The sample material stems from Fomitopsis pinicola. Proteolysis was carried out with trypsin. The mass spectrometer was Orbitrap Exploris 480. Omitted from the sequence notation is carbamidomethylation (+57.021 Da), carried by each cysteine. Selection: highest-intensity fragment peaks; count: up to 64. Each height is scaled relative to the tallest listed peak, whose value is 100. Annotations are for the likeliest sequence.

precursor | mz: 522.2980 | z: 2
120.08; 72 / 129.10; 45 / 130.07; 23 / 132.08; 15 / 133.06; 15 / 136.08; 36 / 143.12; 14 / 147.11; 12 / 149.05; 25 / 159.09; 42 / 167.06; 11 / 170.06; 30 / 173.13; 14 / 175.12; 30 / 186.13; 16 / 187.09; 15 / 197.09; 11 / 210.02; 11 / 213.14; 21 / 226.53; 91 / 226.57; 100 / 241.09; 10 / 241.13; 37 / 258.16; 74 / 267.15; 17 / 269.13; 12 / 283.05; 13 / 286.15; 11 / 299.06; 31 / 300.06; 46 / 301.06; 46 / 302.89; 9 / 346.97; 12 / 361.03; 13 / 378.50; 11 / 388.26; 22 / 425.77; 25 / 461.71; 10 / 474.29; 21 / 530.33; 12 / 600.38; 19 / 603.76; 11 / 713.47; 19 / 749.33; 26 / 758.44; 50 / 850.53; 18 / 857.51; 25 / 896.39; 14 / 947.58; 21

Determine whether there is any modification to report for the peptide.
No, none to report.

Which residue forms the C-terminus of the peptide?
The residue is lysine (K).

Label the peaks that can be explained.
129.10	y1-H2O
147.11	y1
159.09	immonium W
258.16	a2
286.15	b2
388.26	y3
758.44	y7
857.51	y8

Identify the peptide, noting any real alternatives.
WVAEGILQK
Match probability: 99%

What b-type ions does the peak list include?
b2.

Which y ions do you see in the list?
y1, y3, y7 and y8.

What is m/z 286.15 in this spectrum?
Peak at m/z 286.15, assigned b2: the first 2 residues (WV), charge 1+.